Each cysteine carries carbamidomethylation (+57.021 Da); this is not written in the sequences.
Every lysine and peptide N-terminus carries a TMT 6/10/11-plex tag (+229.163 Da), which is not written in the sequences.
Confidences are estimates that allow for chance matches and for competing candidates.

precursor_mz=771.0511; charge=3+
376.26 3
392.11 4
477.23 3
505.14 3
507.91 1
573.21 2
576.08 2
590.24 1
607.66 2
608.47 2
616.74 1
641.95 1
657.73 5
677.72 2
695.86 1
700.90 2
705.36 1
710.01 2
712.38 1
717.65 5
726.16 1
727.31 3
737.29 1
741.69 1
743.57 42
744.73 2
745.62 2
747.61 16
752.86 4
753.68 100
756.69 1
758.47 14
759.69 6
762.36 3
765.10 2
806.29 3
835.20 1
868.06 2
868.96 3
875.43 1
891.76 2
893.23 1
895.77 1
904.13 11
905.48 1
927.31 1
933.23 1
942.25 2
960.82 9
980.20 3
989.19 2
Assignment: SSNQLSWLSVSMDAALGCR
Confidence: strong, 90%
Monoisotopic mass: 2310.1299 Da | Mass error: +0.7 ppm | Source protein: E3 ubiquitin-protein ligase HUWE1 (Huwe1, Q7TMY8) | Position in protein: 3279-3297 | Observed mass: 2310.131 Da
Annotated peaks:
  904.13 b15++
  960.82 b16++
  392.11 y3+
  762.36 y7+
  505.14 y4+
  376.26 a2+
  710.01 b11++
  765.10 parent-H2O+++

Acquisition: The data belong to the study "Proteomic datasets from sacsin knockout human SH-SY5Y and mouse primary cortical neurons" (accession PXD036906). Species sampled: Mus musculus. Digestion enzyme: trypsin. Acquired with CID fragmentation. Fragment tolerance: 0.5 m/z.